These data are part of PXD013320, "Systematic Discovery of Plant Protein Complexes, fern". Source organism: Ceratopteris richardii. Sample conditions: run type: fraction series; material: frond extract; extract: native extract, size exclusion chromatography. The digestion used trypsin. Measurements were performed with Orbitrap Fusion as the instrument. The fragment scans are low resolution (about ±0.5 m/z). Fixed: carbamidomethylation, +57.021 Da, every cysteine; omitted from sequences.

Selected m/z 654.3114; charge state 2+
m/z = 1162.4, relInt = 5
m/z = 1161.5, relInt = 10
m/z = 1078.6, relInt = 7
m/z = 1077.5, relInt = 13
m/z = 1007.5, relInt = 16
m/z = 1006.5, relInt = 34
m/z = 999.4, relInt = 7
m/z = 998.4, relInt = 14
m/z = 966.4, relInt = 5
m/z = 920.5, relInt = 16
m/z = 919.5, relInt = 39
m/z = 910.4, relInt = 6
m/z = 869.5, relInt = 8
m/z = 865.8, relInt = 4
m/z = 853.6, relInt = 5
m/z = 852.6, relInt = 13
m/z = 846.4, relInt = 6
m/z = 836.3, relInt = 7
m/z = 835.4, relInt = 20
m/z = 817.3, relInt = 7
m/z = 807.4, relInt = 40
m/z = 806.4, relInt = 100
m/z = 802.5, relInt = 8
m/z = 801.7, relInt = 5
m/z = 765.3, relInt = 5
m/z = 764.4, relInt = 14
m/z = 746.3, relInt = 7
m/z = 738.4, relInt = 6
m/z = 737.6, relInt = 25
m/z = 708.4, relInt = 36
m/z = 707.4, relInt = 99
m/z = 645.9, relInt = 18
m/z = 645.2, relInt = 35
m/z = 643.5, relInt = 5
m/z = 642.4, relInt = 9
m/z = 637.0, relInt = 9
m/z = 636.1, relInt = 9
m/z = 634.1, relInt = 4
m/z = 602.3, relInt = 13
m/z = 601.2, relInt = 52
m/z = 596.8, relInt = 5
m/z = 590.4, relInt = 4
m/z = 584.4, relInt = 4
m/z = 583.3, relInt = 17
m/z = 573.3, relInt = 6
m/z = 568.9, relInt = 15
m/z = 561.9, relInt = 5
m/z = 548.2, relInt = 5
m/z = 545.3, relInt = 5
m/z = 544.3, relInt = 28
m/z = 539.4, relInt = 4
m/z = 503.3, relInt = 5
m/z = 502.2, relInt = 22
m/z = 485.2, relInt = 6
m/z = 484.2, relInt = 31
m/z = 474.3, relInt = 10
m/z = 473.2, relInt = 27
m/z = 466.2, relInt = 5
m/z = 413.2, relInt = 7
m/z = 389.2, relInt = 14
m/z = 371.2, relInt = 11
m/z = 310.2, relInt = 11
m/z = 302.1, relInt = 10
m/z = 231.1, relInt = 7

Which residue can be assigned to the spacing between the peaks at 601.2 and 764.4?
Observed difference: 163.2. Matching residue: tyrosine (Y). Residue mass: 163.1.

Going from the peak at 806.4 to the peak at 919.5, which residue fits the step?
The gap is 113.1, which matches leucine or isoleucine (L/I), residue mass 113.1.

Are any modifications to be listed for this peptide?
No.

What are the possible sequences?
DDASLVYAYYK
Conf.: near certain

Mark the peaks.
310.2 is y2 +YK, 473.2 is y3 +Y, 544.3 is y4 +A, 707.4 is y5 +Y, 806.4 is y6 +V, 919.5 is y7 +L, 1006.5 is y8 +S, 1077.5 is y9 +A, 539.4 is y9(2+), 596.8 is y10(2+) +D, 231.1 is b2 +DD, 302.1 is b3 +A, 389.2 is b4 +S, 502.2 is b5 +L, 601.2 is b6 +V, 764.4 is b7 +Y, 835.4 is b8 +A, 998.4 is b9 +Y, 1161.5 is b10 +Y, 371.2 is b4-H2O, 484.2 is b5-H2O, 583.3 is b6-H2O, 746.3 is b7-H2O, 817.3 is b8-H2O, 573.3 is a6, 645.2 is precursor-H2O(2+), 474.3 is y3 isotope, 503.3 is b5 isotope, 545.3 is y4 isotope, 584.4 is b6-H2O isotope, 602.3 is b6 isotope, 708.4 is y5 isotope, 765.3 is b7 isotope, 807.4 is y6 isotope, 836.3 is b8 isotope, 920.5 is y7 isotope, 999.4 is b9 isotope, 1007.5 is y8 isotope, 1078.6 is y9 isotope, 1162.4 is b10 isotope